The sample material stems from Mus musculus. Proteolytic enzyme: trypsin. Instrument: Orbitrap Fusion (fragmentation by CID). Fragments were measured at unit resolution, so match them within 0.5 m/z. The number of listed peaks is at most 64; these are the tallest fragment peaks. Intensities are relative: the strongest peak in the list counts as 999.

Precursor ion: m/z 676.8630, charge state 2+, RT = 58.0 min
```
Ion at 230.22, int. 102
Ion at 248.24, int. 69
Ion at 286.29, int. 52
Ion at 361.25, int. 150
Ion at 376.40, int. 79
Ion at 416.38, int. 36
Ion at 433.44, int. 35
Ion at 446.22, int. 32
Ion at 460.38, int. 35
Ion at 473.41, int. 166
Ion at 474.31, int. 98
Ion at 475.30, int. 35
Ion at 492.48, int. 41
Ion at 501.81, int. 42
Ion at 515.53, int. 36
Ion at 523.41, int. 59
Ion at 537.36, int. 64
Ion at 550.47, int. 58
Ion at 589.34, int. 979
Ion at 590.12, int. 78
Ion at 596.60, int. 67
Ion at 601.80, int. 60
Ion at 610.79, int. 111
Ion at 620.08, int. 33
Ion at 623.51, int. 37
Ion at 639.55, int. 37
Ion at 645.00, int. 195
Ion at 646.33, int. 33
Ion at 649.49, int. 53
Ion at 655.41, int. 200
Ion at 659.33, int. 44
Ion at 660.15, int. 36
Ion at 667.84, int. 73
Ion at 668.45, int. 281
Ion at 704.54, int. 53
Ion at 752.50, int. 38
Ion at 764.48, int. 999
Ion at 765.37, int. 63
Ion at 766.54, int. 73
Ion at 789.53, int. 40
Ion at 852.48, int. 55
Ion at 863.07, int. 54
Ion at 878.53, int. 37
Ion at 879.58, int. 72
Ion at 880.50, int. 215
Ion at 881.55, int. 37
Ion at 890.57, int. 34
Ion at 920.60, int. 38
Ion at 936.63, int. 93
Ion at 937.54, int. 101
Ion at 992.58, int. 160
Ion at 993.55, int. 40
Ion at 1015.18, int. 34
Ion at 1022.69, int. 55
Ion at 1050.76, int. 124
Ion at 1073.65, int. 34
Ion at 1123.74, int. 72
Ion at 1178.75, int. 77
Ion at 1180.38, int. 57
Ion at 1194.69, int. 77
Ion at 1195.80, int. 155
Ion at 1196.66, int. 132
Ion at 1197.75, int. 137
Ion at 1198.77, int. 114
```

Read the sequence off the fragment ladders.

From precursor m/z 676.8630 and charge 2+, the neutral mass comes to 1351.711 Da.

The y ladder begins at 19.018 (water plus a proton) and is read from the C-terminus:
y? 416.38: +397.36 = an unread stretch
y? 473.41: +57.03 = G
y? 764.48: +291.07 = perhaps C(+57.02) + M, or Q + Y (order unknown)
y? 879.58: +115.10 = D
y? 992.58: +113.00 = L/I
Gap between the last y ion and the whole peptide (MH+): 360.14 = M with the terminal +229.16

b-ion series, N-terminus onward, starting at 1.007 (a proton):
b1 361.25: +360.24 = M with the terminal +229.16
b2 474.31: +113.06 = L/I
b3 589.34: +115.03 = D
b4 752.50: +163.16 = Y
b5 880.50: +128.00 = Q
b6 937.54: +57.04 = G
b7 1050.76: +113.22 = L/I
b8 1178.75: +127.99 = Q
Last b ion to MH+ minus water: 155.96 = R

Matched to (tmt)-MLDYQGLQR, 1351.712 Da calc. The mass differences alone cannot distinguish L from I.

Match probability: 99%
Annotated peaks:
764.48 → y6
589.34 → b3
880.50 → b5
473.41 → y4
992.58 → y8
361.25 → b1
1050.76 → b7
937.54 → b6
474.31 → b2
1178.75 → b8
879.58 → y7
765.37 → y6 isotope
852.48 → a5
286.29 → y2-NH3
993.55 → y8 isotope
752.50 → b4
920.60 → b6-NH3
881.55 → b5 isotope
416.38 → y3
475.30 → b2 isotope